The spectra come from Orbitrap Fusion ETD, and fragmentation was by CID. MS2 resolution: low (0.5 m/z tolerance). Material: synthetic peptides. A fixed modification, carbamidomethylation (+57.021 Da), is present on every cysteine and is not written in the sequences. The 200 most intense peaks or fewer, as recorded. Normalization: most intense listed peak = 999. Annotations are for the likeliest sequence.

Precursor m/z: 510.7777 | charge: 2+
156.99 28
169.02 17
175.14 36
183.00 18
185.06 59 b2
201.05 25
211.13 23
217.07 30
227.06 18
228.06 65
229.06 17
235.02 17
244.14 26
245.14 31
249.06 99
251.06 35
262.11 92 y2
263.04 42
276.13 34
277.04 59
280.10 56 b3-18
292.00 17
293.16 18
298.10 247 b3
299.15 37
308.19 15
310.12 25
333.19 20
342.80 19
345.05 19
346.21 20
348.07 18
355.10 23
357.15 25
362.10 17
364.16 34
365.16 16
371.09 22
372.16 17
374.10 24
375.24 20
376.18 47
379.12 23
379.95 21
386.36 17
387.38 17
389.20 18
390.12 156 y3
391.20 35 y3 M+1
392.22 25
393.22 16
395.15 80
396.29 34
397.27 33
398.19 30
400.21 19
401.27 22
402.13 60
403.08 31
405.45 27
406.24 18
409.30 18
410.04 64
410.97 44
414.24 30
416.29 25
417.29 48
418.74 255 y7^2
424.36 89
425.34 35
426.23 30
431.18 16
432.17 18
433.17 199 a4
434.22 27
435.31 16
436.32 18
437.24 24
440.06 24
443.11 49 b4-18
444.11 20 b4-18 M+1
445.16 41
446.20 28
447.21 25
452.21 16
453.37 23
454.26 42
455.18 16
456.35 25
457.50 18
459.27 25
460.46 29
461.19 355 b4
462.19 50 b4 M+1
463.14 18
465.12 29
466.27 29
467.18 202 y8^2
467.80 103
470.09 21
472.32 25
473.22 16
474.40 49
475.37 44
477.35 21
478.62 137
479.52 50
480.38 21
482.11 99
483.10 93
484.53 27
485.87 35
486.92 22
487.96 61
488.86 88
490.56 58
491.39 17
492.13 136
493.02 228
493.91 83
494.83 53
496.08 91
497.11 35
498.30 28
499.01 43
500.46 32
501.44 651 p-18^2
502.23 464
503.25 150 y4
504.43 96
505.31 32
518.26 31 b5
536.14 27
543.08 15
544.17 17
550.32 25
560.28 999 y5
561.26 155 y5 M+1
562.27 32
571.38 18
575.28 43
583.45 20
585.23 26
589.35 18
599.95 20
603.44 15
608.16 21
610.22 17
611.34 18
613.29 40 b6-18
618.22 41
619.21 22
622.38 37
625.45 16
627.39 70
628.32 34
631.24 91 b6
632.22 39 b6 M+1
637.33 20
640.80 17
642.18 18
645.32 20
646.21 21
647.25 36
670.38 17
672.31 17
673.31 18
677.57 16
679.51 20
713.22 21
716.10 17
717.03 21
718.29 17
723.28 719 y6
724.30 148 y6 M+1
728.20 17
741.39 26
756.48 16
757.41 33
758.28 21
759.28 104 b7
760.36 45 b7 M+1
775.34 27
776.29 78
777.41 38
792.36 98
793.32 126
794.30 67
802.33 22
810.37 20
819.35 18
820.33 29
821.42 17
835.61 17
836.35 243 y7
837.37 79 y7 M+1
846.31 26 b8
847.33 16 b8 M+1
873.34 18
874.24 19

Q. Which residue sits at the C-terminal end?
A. R, that is, arginine.

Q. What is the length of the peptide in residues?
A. Its length is 9 residues.

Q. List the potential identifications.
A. SPLYGLQSR (high, 99%)

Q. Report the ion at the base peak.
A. m/z: 560.28 | Ion: y5 | Description: the last 5 residues (GLQSR), charge 1+

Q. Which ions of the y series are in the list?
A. y2, y3, y4, y5, y6, y7 and y8.

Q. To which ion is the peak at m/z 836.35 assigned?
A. Ion y7 is the peak at m/z 836.35: the last 7 residues (LYGLQSR), charge 1+.